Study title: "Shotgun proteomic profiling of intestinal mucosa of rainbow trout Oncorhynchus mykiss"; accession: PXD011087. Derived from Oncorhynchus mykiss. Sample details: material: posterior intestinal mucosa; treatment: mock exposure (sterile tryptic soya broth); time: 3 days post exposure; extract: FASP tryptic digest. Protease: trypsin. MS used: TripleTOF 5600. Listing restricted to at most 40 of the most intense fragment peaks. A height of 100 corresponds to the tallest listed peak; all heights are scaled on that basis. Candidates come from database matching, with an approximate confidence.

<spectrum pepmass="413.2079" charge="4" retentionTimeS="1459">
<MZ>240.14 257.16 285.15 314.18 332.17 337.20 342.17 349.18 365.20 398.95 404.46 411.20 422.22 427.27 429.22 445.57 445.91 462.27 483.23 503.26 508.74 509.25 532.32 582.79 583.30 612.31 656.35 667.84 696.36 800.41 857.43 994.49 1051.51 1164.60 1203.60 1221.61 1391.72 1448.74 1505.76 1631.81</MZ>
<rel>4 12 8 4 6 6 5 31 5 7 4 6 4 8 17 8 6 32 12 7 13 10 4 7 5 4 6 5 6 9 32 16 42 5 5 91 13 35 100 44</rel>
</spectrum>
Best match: GSGGGLGLGHGGSGHISSR
Confidence in the match: 0.99
Competing matches: n/a
Mods: none
Formula: C66H108N26O24
Precursor mass error: -0.3 ppm
Matched intensity: 75%
Bonds covered: 14 of 18
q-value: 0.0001
Precursor neutral mass: 1648.802 Da
Residues the ladder does not order: L8-G9, G12-S13, S17-R19
Labelled peaks: y10+++ at 332.17, y3 at 349.18, int. GLGH at 365.20, y18++++ at 398.95, b6-H2O at 411.20, b6 at 429.22, y14+++ at 445.57, y4 at 462.27, y12++ at 582.79, y6 at 656.35, y14++ at 667.84, y15++ at 696.36, y8 at 800.41, y9 at 857.43, y10 at 994.49, b14 at 1051.51, y12 at 1164.60, y13-H2O at 1203.60, y13 at 1221.61, y15 at 1391.72, y16 at 1448.74, y17 at 1505.76